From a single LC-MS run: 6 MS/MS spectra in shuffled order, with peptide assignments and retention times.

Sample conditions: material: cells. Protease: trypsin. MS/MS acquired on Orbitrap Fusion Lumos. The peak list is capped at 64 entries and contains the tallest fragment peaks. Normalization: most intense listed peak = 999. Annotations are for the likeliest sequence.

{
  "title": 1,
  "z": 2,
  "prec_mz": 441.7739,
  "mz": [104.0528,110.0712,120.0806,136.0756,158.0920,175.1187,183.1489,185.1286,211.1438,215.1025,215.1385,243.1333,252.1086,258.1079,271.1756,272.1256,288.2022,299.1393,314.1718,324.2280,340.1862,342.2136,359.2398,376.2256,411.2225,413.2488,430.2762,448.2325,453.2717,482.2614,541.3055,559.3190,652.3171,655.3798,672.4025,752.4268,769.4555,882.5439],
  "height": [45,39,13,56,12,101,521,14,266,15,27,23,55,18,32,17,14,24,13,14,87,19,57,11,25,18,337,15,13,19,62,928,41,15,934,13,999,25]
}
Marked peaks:
- 175.1187: y1
- 288.2022: y2
- 359.2398: y3
- 430.2762: y4
- 559.3190: y5
- 672.4025: y6
- 769.4555: y7
- 211.1438: b2
- 324.2280: b3
- 453.2717: b4
- 158.0920: y1-NH3
- 271.1756: y2-NH3
- 342.2136: y3-NH3
- 413.2488: y4-NH3
- 541.3055: y5-H2O
- 655.3798: y6-NH3
- 752.4268: y7-NH3
- 376.2256: y7-H2O++
- 183.1489: a2
- 882.5439: precursor
- 185.1286: int. AL
- 215.1385: int. LE-CO
- 243.1333: int. LE
- 272.1256: int. EAA
- 314.1718: int. LEA
- 340.1862: int. PLE
- 411.2225: int. PLEA
- 482.2614: int. PLEAA
Call: LPLEAALR - high
tR = 9.7 min

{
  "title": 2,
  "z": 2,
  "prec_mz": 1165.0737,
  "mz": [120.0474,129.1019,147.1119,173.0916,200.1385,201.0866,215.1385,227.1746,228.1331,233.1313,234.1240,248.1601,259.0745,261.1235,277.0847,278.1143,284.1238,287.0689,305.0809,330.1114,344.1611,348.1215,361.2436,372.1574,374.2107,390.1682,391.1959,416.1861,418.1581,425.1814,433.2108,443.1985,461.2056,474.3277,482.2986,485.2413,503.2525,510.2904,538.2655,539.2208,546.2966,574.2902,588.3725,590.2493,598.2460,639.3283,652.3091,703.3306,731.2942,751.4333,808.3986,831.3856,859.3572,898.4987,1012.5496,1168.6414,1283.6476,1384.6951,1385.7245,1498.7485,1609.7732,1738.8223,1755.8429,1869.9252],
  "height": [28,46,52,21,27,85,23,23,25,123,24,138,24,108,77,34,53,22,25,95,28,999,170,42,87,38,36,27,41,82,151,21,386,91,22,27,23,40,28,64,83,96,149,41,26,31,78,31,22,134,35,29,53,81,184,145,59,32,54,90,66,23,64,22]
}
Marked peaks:
- 147.1119: y1
- 248.1601: y2
- 361.2436: y3
- 474.3277: y4
- 588.3725: y5
- 751.4333: y6
- 898.4987: y7
- 1012.5496: y8
- 1168.6414: y10
- 1283.6476: y11
- 1384.6951: y12
- 1498.7485: y13
- 1755.8429: y15
- 201.0866: b2
- 348.1215: b3
- 461.2056: b4
- 574.2902: b5
- 703.3306: b6
- 831.3856: b7
- 129.1019: y1-H2O
- 1609.7732: y14-NH3
- 1738.8223: y15-NH3
- 284.1238: b3-CH4SO
- 330.1114: b3-H2O
- 443.1985: b4-H2O
- 510.2904: b5-CH4SO
- 173.0916: a2
- 433.2108: a4
- 546.2966: a5
- 200.1385: int. NI-CO
- 215.1385: int. LT
- 227.1746: int. II
- 228.1331: int. NI
- 259.0745: int. EM[Oxidation]-H2O
- 277.0847: int. EM[Oxidation]
- 278.1143: int. YN
- 372.1574: int. EM[Oxidation]I-H2O
- 374.2107: int. M[Oxidation]II
- 390.1682: int. EM[Oxidation]I
- 391.1959: int. YNI
- 425.1814: int. NFY
- 503.2525: int. EM[Oxidation]II
- 538.2655: int. FYNI
- 539.2208: int. NFYN
Call: AEM[Oxidation]IIEQNTDGVNFYNILTK - high
tR = 14.6 min

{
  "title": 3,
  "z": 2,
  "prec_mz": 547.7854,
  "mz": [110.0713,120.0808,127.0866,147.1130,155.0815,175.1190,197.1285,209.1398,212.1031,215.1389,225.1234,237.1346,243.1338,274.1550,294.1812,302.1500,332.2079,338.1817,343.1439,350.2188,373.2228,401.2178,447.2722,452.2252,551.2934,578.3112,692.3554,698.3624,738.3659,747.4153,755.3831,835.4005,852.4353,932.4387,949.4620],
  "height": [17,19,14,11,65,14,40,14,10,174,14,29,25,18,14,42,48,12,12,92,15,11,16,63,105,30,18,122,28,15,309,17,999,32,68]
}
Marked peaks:
- 175.1190: y1
- 338.1817: y2
- 452.2252: y3
- 551.2934: y4
- 698.3624: y5
- 755.3831: y6
- 852.4353: y7
- 243.1338: b2
- 225.1234: b2-H2O
- 215.1389: a2
- 127.0866: int. PG-CO
- 155.0815: int. PG
- 302.1500: int. PGF
- 401.2178: int. PGFV
- 120.0808: imm. F
Call: ELPGFVNYR - high
tR = 10.5 min

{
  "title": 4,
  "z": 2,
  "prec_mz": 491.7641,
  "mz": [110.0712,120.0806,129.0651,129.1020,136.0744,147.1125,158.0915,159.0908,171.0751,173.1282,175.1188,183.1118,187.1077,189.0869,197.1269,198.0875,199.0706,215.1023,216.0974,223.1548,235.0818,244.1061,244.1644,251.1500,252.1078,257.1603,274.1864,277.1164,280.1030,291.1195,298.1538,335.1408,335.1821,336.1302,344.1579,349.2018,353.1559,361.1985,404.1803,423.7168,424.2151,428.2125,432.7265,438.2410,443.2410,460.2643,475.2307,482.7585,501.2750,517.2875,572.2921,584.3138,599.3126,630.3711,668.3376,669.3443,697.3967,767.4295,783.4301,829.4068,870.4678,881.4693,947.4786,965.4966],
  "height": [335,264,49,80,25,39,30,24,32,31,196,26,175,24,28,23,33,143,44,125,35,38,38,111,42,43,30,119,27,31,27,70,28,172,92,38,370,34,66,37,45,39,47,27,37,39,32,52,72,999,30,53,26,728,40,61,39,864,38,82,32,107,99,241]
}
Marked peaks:
- 175.1188: y1
- 274.1864: y2
- 460.2643: y3
- 517.2875: y4
- 630.3711: y5
- 767.4295: y6
- 881.4693: y7
- 216.0974: b2
- 353.1559: b3
- 158.0915: y1-NH3
- 257.1603: y2-NH3
- 443.2410: y3-NH3
- 432.7265: y7-NH3++
- 198.0875: b2-H2O
- 199.0706: b2-NH3
- 336.1302: b3-NH3
- 482.7585: precursor-H2O++
- 223.1548: int. HI-CO
- 244.1061: int. GW
- 251.1500: int. HI
- 252.1078: int. NH
- 110.0712: imm. H
- 159.0908: imm. W
Call: TNHIGWVR - high
tR = 5.0 min

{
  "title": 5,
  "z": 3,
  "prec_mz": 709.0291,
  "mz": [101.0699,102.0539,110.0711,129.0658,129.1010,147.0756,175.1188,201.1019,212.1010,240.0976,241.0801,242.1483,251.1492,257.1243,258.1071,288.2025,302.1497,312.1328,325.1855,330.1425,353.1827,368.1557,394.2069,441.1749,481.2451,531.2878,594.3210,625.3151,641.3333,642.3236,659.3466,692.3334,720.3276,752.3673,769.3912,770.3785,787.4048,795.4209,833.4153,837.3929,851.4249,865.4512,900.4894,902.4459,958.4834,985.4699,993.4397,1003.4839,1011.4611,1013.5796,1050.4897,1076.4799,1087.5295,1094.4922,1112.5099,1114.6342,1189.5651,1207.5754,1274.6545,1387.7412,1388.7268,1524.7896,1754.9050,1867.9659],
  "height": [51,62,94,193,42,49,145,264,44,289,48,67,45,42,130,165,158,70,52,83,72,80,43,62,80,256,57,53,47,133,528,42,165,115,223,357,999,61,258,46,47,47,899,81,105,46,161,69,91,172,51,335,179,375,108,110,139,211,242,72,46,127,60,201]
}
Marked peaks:
- 175.1188: y1
- 288.2025: y2
- 531.2878: y4
- 659.3466: y5
- 787.4048: y6
- 394.2069: y6++
- 900.4894: y7
- 1013.5796: y8
- 1114.6342: y9
- 1274.6545: y10
- 1387.7412: y11
- 1524.7896: y12
- 1754.9050: y14
- 1867.9659: y15
- 258.1071: b2
- 851.4249: b7
- 1011.4611: b8
- 1112.5099: b9
- 641.3333: y5-H2O
- 642.3236: y5-NH3
- 769.3912: y6-H2O
- 770.3785: y6-NH3
- 240.0976: b2-H2O
- 241.0801: b2-NH3
- 353.1827: b3-H2O
- 720.3276: b6-H2O
- 833.4153: b7-H2O
- 993.4397: b8-H2O
- 1094.4922: b9-H2O
- 1207.5754: b10-H2O
- 102.0539: a1
- 242.1483: int. QL
- 251.1492: int. HL
- 257.1243: int. QQ
- 368.1557: int. TEH
- 101.0699: imm. Q
- 110.0711: imm. H
Call: EQLTEHLC[Carbamidomethyl]TIIQQNELR - high
tR = 11.6 min

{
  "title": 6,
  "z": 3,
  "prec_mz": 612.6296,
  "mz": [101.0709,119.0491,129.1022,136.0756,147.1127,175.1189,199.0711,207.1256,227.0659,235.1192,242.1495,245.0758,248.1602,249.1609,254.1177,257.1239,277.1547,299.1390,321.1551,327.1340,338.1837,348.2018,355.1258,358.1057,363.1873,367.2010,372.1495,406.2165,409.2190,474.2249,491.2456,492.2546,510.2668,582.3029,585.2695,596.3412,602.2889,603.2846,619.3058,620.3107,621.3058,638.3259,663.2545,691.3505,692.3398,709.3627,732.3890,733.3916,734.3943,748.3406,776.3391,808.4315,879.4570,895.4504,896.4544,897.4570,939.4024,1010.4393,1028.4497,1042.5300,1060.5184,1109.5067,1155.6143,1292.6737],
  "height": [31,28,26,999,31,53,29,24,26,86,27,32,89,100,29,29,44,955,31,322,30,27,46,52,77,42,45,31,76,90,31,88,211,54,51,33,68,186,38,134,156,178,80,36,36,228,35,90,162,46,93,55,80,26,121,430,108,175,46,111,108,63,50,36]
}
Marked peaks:
- 175.1189: y1
- 338.1837: y2
- 409.2190: y3
- 510.2668: y4
- 638.3259: y5
- 709.3627: y6
- 808.4315: y7
- 1042.5300: y9
- 1155.6143: y10
- 1292.6737: y11
- 245.0758: b2
- 1028.4497: b9
- 321.1551: y2-NH3
- 492.2546: y4-H2O
- 620.3107: y5-H2O
- 691.3505: y6-H2O
- 692.3398: y6-NH3
- 227.0659: b2-H2O
- 358.1057: b3-H2O
- 663.2545: b6-H2O
- 776.3391: b7-H2O
- 939.4024: b8-H2O
- 1010.4393: b9-H2O
- 1109.5067: b10-H2O
- 207.1256: int. PH-CO
- 235.1192: int. PH
- 242.1495: int. AVA
- 249.1609: int. IY-CO
- 277.1547: int. IY
- 348.2018: int. PHI
- 582.3029: int. PHIYA
- 101.0709: imm. Q
- 136.0756: imm. Y
Call: EDMAPHIYAVAQTAYR - high
tR = 10.0 min